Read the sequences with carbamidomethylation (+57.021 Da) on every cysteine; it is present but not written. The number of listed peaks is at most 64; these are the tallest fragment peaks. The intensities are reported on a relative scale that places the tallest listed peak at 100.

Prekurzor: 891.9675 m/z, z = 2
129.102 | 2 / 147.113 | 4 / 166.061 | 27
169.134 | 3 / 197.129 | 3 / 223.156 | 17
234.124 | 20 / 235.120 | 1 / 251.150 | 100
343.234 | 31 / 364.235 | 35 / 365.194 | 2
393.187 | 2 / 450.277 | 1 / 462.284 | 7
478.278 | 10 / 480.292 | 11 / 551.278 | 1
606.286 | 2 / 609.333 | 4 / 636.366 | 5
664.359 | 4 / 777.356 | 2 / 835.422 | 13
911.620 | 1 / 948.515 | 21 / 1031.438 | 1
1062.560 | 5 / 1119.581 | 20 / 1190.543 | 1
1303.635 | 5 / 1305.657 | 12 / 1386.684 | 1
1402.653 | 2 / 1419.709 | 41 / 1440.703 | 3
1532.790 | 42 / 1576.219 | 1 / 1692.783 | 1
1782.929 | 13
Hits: {"IHINWGNPEIEHPVK": "confident"}
PTMs: none
Calculated monoisotopic mass: 1781.9213 Da
Precursor mass error: -0.5 ppm
Share of listed intensity explained: 87%
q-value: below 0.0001
From protein: Putative digeranylgeranylglycerophospholipid reductase (NVIE_012510, A0A060HFV5)
Precursor neutral mass: 1781.920 Da
Peak annotations:
129.10 y(1)-H2O
147.11 y(1)
169.13 int. PV-CO
197.13 int. PV
223.16 a(2)
235.12 int. HP
251.15 b(2)
343.23 y(3)
364.24 b(3)
365.19 int. HIN
462.28 y(4)-H2O
478.28 b(4)
480.29 y(4)
606.29 int. PEIEH
609.33 y(5)
636.37 a(5)
664.36 b(5)
835.42 b(7)
948.52 y(8)
1062.56 y(9)
1119.58 y(10)
1303.64 b(11)
1305.66 y(11)
1419.71 y(12)
1440.70 b(12)
1532.79 y(13)
1782.93 p

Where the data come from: In terms of species, the sample is from Nitrososphaera viennensis EN76. Conditions of this sample: strain: EN76; material: cells; treatment: copper limitation (TETA chelator); time: 13 days; extract: TRIzol protein extract. Proteolysis: trypsin. What were the spectra measured on? Q Exactive Plus. Processing: isotope clusters collapsed and converted to charge 1; other peaks left as measured.